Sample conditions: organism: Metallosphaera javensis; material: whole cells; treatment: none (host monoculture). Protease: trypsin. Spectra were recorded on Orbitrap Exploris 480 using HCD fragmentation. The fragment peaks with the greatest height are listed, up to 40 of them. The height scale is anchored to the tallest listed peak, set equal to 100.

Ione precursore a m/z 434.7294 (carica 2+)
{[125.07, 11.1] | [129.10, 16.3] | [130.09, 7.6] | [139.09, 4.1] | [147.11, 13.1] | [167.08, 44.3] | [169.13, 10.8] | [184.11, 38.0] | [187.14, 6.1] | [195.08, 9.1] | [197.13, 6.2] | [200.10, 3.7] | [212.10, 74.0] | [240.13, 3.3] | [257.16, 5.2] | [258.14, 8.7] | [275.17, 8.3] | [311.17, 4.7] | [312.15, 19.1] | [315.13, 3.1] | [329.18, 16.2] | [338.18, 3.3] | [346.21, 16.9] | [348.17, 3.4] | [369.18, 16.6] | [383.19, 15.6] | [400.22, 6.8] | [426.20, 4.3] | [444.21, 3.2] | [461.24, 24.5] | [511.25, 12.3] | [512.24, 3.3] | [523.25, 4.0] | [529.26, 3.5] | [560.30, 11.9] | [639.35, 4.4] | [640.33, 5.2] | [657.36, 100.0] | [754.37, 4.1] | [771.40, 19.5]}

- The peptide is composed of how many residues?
  8 amino acid residues.

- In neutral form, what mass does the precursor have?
  From (m/z − 1.00728) × 2 we get 867.444 Da.

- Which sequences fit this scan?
  1. PNPVDAQK	almost certain, 99%

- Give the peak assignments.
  {"y6": 657.36, "b2": 212.10, "a2": 184.11, "y4": 461.24, "y7": 771.40, "internal PVD": 312.15, "y3": 346.21, "y1-H2O": 129.10, "y6²⁺": 329.18, "internal PVDA": 383.19, "y1": 147.11, "internal PVDAQ": 511.25, "y5": 560.30, "internal PV-CO": 169.13, "b2-NH3": 195.08, "y2-NH3": 258.14, "y2": 275.17, "y1-NH3": 130.09, "internal PV": 197.13, "y6-NH3": 640.33, "y2-H2O": 257.16, "internal NPV": 311.17, "y6-H2O": 639.35, "internal NPVD": 426.20, "y7-NH3": 754.37, "b5": 523.25, "internal AQ": 200.10, "y4-NH3": 444.21, "internal DAQ": 315.13}

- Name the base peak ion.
  What appears at m/z 657.36 is y6, namely the last 6 residues (PVDAQK), charge 1+.

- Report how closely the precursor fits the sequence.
  Error in ppm: -0.9 (calculated m/z 434.7298).

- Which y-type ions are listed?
  y1, y2, y3, y4, y5, y6 and y7.

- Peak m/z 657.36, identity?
  At m/z 657.36: y6, corresponding to the last 6 residues (PVDAQK), charge 1+.